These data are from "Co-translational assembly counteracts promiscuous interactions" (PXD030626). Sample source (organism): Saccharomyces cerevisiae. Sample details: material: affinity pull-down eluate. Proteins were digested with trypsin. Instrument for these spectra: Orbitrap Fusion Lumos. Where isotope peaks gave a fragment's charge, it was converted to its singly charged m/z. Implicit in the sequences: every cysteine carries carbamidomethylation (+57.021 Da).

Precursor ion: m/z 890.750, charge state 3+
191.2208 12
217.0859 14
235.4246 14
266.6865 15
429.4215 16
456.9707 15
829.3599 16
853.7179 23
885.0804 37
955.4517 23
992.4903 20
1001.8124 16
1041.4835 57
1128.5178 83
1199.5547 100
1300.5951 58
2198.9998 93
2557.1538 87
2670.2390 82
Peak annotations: {"y10": 1041.48, "y11": 1128.52, "y12": 1199.55, "y13": 1300.60, "y22": 2199.00, "y26": 2557.15, "b10": 992.49, "parent-NH3+++": 885.08, "parent": 2670.24}
Proposed peptide: LPSSSPHSQAPSGHTASSSTNTSSTTR (confidence 90%)
Molecular formula: C106H172N36O45 | Calculated monoisotopic mass: 2669.2277 Da | Intensity explained: 79% | Source protein: E3 ubiquitin-protein ligase RSP5 (RSP5, P39940) | Protein's organism: Saccharomyces cerevisiae | Observed mass: 2669.228 Da | Residues whose order the peaks leave open: P2-S5, P6-A10, P11-H14, S18-R27